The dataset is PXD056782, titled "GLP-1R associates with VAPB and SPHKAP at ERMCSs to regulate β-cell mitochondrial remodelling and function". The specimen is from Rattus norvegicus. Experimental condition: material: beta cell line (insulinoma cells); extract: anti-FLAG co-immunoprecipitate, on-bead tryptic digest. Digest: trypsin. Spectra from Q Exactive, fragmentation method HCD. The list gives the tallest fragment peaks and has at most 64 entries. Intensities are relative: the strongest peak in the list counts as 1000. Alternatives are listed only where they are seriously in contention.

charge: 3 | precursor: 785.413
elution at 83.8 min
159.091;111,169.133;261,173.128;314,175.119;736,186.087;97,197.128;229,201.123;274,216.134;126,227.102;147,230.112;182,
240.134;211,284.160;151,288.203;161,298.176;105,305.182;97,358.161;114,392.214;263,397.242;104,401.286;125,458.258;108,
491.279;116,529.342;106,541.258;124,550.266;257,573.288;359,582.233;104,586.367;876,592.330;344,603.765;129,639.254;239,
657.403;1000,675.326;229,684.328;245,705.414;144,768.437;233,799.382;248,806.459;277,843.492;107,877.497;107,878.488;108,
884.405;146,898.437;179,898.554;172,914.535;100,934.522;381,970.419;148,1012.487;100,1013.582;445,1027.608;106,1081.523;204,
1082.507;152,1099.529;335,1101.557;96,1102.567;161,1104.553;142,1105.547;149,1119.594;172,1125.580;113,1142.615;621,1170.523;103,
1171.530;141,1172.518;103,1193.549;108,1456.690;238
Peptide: SKIEDPEVNSIEDIQAGQLLR - 99%
Mods: none; Chemical formula: C100H168N28O37; Monoisotopic mass: 2353.2125 Da; Matched intensity: 56%; Backbone bonds with an ion: 15 of 20; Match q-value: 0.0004; From protein: Protein RRP5 homolog (Pdcd11, D3ZNI3); Position in protein: 1314-1334; Species: Rattus norvegicus; Measured neutral mass: 2353.217 Da; Order not shown by the fragments: S1-K2, I3-E4, P6-E7, V8-N9, I14-Q15
Peak annotations: 173.128 = internal SI-CO; 175.119 = y1; 186.087 = internal GQ; 201.123 = internal SI; 216.134 = b2; 227.102 = internal PE; 288.203 = y2; 358.161 = internal IED; 401.286 = y3; 458.258 = b4; 529.342 = y4; 541.258 = b10-H2O++; 550.266 = b10++; 573.288 = b5; 586.367 = y5; 657.403 = y6; 768.437 = y7-NH3; 799.382 = b7; 898.554 = y8; 1012.487 = b9; 1013.582 = y9; 1081.523 = b10-H2O; 1082.507 = b10-NH3; 1099.529 = b10; 1125.580 = y10-NH3; 1142.615 = y10; 1456.690 = b13